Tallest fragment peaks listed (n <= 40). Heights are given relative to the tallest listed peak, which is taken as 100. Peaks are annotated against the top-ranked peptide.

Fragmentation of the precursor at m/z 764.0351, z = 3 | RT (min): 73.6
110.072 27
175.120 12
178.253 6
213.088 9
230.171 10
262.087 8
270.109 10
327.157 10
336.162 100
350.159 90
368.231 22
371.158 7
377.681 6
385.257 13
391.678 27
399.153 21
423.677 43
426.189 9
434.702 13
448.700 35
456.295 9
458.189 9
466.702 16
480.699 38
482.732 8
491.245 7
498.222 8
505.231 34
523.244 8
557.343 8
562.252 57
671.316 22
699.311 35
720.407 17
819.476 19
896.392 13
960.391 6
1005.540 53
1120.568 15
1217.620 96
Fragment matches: immonium H (110.072), y1 (175.120), int PD (213.088), intact tag (230.171), int M(ox)N (262.087), int PDG (270.109), b4²⁺ (350.159), y3-NH3 (368.231), y3 (385.257), int PDGE (399.153), b5²⁺ (423.677), y4 (456.295), b6²⁺ (480.699), int PDGEV (498.222), b2 (505.231), y5 (557.343), b3 (562.252), a4 (671.316), b4 (699.311), y6 (720.407), y7 (819.476), b6-CH4SO (896.392), b6 (960.391), y9 (1005.540), y10 (1120.568), y11 (1217.620)
Candidate: (tmt)-C(cam)DGHM(ox)NIPDGEVYTAPLR
Estimated confidence: confident, 99%
Lower-ranked matches: nothing close
Modifications: a TMT 6/10/11-plex tag on the N-terminus, carbamidomethylation on C1 and oxidation on M5; Chemical formula: C94[13C]4H153N26[15N]O32S2; Calculated mass: 2289.0721 Da; Precursor error: +5.0 ppm; Explained intensity: 73%; Bonds covered: 14 of 17; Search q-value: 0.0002; Source protein: Putative aminopeptidase (Dhaf_2391, B8FTI6); Organism: Desulfitobacterium hafniense

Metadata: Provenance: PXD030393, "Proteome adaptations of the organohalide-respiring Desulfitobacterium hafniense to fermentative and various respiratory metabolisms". Sample species: Desulfitobacterium hafniense DCB-2. Sample conditions: strain: DCB-2; material: cells; extract: OFF-Gel peptide fraction; fraction: 02. Protein cleavage by trypsin. Spectra from Orbitrap Fusion Lumos, fragmentation method HCD.